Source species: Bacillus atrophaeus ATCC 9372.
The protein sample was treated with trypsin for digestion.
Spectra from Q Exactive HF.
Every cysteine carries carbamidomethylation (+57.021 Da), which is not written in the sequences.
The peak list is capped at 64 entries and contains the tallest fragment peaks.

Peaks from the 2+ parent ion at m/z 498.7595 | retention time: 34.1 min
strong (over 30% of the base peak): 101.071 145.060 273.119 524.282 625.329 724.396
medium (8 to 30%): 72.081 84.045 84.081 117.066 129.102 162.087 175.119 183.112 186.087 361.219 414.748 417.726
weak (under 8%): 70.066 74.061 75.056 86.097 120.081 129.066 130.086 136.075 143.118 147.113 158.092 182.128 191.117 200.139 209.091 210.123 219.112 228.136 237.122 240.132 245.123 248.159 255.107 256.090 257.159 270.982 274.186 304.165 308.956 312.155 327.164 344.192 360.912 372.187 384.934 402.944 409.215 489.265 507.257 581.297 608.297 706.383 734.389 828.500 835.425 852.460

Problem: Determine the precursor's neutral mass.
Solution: 995.504 Da, calculated as (m/z − 1.00728) × 2.

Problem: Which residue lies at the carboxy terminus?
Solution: The residue is arginine (R).

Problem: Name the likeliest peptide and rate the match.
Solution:
- SGQVTYSVR - 0.99

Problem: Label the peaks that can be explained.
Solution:
72.081,immonium V
74.061,immonium T
84.045,immonium Q-NH3
101.071,immonium Q
117.066,a2
136.075,immonium Y
145.060,b2
158.092,y1-NH3
175.119,y1
186.087,internal-GQ
245.123,a3
255.107,b3-H2O
256.090,b3-NH3
257.159,y2-NH3
273.119,b3
274.186,y2
304.165,y5-H2O++
344.192,y3-NH3
361.219,y3
372.187,b4
417.726,y7-H2O++
507.257,y4-NH3
524.282,y4
608.297,y5-NH3
625.329,y5
706.383,y6-H2O
724.396,y6
835.425,y7-NH3
852.460,y7

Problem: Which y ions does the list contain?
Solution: y1, y2, y3, y4, y5, y6 and y7.

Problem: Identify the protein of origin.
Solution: Dihydroxyacetone/glyceraldehyde kinase (BATR1942_05715, A0ABM5LWF2), residues 455 to 463.

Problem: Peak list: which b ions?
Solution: b2, b3 and b4.

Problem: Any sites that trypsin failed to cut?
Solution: Missed sites: 0.